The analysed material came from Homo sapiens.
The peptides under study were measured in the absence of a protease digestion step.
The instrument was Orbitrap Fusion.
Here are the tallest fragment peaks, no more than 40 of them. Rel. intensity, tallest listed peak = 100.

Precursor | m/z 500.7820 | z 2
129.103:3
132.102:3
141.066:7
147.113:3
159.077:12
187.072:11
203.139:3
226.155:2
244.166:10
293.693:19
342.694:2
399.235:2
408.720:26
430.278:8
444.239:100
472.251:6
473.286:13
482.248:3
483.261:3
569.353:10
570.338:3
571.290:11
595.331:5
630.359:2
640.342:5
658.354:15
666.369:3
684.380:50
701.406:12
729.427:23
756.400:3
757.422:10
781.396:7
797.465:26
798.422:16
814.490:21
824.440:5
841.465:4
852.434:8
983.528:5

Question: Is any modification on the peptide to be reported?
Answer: Nope.

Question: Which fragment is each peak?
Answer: y1 = 132.102; y2 = 203.139; y4 = 430.278; y5++ = 293.693; y6 = 701.406; y7 = 814.490; b2 = 187.072; b7 = 798.422; y5-NH3 = 569.353; y6-NH3 = 684.380; y6-NH3++ = 342.694; y7-NH3 = 797.465; y7-NH3++ = 399.235; b7-NH3 = 781.396; b8-NH3 = 852.434; a2 = 159.077

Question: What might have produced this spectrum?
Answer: GEIDRARAI, 0.99

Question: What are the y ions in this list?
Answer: y1, y2, y4, y5, y6 and y7.

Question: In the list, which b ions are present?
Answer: b2 and b7.

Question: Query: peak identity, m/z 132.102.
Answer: The identity of the m/z 132.102 peak is y1: the last residue (I), charge 1+.

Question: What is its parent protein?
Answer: Pre-mRNA-splicing factor SYF1 (XAB2, Q9HCS7), residues 679 to 687.